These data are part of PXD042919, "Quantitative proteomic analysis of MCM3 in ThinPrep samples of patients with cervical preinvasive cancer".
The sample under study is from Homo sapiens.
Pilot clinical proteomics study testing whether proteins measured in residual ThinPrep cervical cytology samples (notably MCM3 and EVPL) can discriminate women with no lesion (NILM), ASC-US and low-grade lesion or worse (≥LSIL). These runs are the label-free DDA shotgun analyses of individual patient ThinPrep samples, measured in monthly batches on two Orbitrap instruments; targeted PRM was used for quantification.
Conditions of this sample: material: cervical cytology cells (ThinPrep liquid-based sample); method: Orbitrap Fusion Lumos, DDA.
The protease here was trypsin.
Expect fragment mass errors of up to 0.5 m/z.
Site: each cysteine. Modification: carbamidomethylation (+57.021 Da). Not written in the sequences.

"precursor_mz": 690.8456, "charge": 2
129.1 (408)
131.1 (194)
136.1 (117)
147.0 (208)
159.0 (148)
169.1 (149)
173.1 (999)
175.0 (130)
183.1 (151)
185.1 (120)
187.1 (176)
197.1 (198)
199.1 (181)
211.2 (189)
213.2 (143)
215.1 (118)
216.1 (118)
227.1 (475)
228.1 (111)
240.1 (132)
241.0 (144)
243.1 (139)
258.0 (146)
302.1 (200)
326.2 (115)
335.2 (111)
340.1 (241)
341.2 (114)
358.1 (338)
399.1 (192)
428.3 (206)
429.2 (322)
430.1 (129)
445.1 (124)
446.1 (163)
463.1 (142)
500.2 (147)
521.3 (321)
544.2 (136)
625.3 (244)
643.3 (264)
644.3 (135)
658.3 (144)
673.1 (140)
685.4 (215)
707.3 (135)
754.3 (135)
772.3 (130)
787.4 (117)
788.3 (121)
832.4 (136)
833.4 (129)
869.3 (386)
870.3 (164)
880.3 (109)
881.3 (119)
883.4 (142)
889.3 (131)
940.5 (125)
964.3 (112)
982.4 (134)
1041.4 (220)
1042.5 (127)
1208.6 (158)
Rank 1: IPEPGCTKVPEPG
How sure: very strong
Elemental formula: C60H97N15O20S | Precursor mass error: +0.8 ppm | Explained intensity: 27% | Bonds covered: 6 of 12 | Protein: Small proline-rich protein 3 (SPRR3, Q9UBC9) | Residues: 53-65
Annotation: 173.1 y2, 302.1 y3, 399.1 y4, 1041.4 y10, 521.3 y10++, 211.2 b2, 340.1 b3, 883.4 b8, 982.4 b9, 1208.6 b11, 964.3 b9-H2O, 183.1 a2, 1042.5 y10 isotope